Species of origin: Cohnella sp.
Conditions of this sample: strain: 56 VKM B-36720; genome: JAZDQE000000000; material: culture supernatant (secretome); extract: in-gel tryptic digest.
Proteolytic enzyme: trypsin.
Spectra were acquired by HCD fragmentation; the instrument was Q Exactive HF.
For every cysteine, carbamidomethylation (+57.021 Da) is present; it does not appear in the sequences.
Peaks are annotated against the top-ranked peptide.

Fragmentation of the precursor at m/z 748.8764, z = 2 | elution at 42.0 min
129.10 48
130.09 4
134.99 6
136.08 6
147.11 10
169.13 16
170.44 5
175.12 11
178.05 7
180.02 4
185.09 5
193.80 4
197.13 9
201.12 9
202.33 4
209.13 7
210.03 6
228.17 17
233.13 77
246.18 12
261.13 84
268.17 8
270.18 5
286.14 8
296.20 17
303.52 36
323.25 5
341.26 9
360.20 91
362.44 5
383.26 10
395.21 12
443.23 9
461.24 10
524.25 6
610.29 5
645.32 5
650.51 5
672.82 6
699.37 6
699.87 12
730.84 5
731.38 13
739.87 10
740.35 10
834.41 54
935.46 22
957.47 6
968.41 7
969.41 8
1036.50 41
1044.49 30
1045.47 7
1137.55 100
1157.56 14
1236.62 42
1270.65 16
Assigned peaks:
- 175.12: y1
- 395.21: y3
- 524.25: y4
- 834.41: y7
- 935.46: y8
- 1036.50: y9
- 1137.55: y10
- 1236.62: y11
- 261.13: b2
- 360.20: b3
- 461.24: b4
- 197.13: b2-CH4SO
- 296.20: b3-CH4SO
- 443.23: b4-H2O
- 233.13: a2
- 739.87: precursor-H2O 2+
- 201.12: int VT
- 286.14: int VEG
- 136.08: immonium Y
Match: M[+15.9949]LVTTTPNVEGYR (99%)
Mods: oxidation on M1; Molecular formula: C64H105N17O22S; Share of listed intensity explained: 61%; Bonds covered: 8 of 12; Neutral mass: 1495.738 Da